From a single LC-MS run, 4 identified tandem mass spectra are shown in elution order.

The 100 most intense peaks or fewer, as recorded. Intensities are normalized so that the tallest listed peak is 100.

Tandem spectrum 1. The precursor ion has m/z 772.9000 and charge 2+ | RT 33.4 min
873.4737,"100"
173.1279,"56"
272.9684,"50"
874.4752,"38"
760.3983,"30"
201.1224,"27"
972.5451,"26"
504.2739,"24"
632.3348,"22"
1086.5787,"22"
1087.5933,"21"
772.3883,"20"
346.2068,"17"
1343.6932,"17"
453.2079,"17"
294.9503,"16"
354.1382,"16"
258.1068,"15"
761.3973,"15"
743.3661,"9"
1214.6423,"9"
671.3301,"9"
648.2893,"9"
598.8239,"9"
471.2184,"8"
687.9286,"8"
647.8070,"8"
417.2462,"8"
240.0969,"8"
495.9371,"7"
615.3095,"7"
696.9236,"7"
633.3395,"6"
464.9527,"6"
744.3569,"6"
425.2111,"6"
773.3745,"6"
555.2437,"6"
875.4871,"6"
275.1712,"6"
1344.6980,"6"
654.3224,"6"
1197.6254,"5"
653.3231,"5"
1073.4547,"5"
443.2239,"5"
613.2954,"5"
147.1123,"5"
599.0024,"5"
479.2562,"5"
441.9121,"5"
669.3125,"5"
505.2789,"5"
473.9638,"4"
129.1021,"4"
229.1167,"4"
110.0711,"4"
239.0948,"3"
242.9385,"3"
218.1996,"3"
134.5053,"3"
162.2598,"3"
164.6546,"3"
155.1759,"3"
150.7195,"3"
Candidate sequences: {"TVEQNVLQQSAAQK as its M+1 isotope": "90%"}
Source protein: Ubiquitin carboxyl-terminal hydrolase 25 (USP25, Q9UHP3); Protein positions: 2-15
Labelled peaks:
873.4737 → y8
173.1279 → a2
874.4752 → y8 isotope
760.3983 → y7
201.1224 → b2
972.5451 → y9
504.2739 → y5
632.3348 → y6
1086.5787 → y10
346.2068 → y3
1343.6932 → y12
258.1068 → internal-EQ
761.3973 → y7 isotope
743.3661 → y7-NH3
1214.6423 → y11
671.3301 → b6
598.8239 → y11-H2O++
471.2184 → internal-VEQN
417.2462 → y4
240.0969 → internal-EQ-H2O
615.3095 → y6-NH3
633.3395 → y6 isotope
555.2437 → b5-NH3
275.1712 → y2
1344.6980 → y12 isotope
654.3224 → b6-H2O isotope
1197.6254 → y11-NH3
653.3231 → b6-H2O
147.1123 → y1
505.2789 → y5 isotope
129.1021 → y1-H2O
229.1167 → internal-VE

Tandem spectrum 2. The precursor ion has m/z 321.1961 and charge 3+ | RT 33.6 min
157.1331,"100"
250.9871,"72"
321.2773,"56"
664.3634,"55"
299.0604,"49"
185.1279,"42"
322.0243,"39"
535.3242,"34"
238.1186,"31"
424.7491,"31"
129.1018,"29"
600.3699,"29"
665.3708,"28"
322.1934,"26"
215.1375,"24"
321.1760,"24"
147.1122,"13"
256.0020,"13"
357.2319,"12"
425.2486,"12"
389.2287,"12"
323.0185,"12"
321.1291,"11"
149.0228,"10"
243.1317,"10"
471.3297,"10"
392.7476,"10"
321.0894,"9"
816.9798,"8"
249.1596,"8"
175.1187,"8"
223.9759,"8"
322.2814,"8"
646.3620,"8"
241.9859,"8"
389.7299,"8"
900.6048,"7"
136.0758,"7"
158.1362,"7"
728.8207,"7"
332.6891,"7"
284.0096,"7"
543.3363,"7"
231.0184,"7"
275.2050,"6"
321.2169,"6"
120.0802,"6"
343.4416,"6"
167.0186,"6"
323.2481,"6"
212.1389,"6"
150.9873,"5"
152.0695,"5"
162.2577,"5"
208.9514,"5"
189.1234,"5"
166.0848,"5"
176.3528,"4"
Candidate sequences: {"LALELM[Oxidation]KK": "99%"}
Source protein: Protein sel-1 homolog 3 (SEL1L3, Q68CR1); Protein positions: 749-756
Labelled peaks:
157.1331 → a2
664.3634 → y5
185.1279 → b2
535.3242 → y4
424.7491 → y7++
129.1018 → y1-H2O
600.3699 → y5-CH4SO
665.3708 → y5 isotope
215.1375 → internal-LE-CO
147.1122 → y1
357.2319 → y6-CH4SO++
425.2486 → y7++ isotope
389.2287 → y6++
243.1317 → internal-LE
471.3297 → y4-CH4SO
392.7476 → y7-CH4SO++
646.3620 → y5-H2O
389.7299 → y6++ isotope
158.1362 → a2 isotope
332.6891 → y5++
275.2050 → y2

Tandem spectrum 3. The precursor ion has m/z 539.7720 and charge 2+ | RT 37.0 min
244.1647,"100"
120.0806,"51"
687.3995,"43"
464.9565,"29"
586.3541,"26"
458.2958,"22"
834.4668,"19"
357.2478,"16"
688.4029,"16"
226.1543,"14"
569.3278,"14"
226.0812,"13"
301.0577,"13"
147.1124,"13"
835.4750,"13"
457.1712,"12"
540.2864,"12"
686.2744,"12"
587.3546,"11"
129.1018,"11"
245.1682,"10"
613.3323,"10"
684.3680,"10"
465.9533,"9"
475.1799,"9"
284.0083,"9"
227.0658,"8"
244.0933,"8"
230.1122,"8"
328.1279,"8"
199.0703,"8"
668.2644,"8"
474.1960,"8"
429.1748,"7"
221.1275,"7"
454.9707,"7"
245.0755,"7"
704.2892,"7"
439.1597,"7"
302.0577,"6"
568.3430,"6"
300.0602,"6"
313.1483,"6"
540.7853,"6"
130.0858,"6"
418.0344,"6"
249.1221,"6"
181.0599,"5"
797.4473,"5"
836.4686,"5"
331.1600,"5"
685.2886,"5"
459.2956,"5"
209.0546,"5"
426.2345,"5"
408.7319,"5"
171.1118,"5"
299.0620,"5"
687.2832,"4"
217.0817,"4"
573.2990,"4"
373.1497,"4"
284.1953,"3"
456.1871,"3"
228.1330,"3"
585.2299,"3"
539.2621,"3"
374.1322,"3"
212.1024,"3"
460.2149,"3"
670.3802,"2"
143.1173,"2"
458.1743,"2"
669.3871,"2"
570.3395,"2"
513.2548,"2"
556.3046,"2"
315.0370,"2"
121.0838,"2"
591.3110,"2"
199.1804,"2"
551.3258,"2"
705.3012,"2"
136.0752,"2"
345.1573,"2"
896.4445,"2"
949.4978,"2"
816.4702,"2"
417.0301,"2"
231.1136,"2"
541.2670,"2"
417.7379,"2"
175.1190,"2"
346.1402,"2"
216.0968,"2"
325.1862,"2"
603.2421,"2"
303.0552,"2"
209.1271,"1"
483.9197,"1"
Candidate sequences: {"EN[Deamidated]FTQTLPK": "98%"}
Source protein: Protein FAM171B (FAM171B, Q6P995); Protein positions: 580-588
Labelled peaks:
244.1647 → y2
120.0806 → immonium F
687.3995 → y6
586.3541 → y5
458.2958 → y4
834.4668 → y7
357.2478 → y3
688.4029 → y6 isotope
226.1543 → y2-H2O
569.3278 → y5-NH3
147.1124 → y1
835.4750 → y7 isotope
587.3546 → y5 isotope
129.1018 → y1-H2O
245.1682 → y2 isotope
475.1799 → b4-H2O
227.0658 → b2-H2O
230.1122 → internal-TQ
221.1275 → internal-FT-CO
245.0755 → b2
704.2892 → b6-H2O
568.3430 → y5-H2O
313.1483 → internal-TQT-H2O
130.0858 → y1-NH3
249.1221 → internal-FT
331.1600 → internal-TQT
459.2956 → y4 isotope
408.7319 → y7-H2O++
217.0817 → a2
374.1322 → b3-H2O
212.1024 → internal-TQ-H2O
670.3802 → y6-NH3
669.3871 → y6-H2O
121.0838 → immonium F isotope
949.4978 → y8
231.1136 → internal-FT-H2O
417.7379 → y7++
603.2421 → b5-H2O

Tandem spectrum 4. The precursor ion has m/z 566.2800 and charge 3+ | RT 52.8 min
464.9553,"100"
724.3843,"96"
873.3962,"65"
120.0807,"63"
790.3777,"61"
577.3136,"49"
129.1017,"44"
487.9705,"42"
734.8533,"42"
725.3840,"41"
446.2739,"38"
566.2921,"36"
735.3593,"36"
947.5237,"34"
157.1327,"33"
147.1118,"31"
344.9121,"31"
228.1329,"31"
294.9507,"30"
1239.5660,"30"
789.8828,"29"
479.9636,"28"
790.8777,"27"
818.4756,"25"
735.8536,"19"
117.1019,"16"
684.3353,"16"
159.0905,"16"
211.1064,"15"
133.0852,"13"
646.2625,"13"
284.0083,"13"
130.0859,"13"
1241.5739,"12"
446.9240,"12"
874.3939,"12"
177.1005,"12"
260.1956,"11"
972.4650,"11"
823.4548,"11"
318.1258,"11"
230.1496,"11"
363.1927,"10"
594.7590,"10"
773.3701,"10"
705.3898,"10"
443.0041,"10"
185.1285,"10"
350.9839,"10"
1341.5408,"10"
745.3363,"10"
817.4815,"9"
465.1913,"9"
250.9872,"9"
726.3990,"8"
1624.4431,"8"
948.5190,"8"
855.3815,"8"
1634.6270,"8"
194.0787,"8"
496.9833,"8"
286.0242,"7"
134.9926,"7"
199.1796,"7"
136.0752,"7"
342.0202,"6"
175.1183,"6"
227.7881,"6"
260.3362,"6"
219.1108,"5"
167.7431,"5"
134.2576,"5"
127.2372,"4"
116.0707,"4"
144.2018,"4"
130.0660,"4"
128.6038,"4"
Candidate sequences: {"VQTKEDGDVFMWLK as its M+1 isotope": "90%"}
Source protein: Protein sel-1 homolog 3 (SEL1L3, Q68CR1); Protein positions: 668-681
Labelled peaks:
724.3843 → y5
873.3962 → b8
120.0807 → immonium F
790.3777 → y13-NH3++
577.3136 → y4
129.1017 → y1-H2O
734.8533 → y12++
725.3840 → y5 isotope
446.2739 → y3
735.3593 → y12++ isotope
147.1118 → y1
228.1329 → b2
1239.5660 → y10
789.8828 → y13-H2O++
790.8777 → y13-NH3++ isotope
684.3353 → y11++
159.0905 → immonium W
211.1064 → b2-NH3
130.0859 → y1-NH3
874.3939 → b8 isotope
260.1956 → y2
972.4650 → b9
823.4548 → y6
318.1258 → internal-MW
230.1496 → internal-TK
465.1913 → internal-FMW
855.3815 → b8-H2O

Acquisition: The sample under study is from Homo sapiens. The proteins had been digested by trypsin. The experiment used HCD for fragmentation.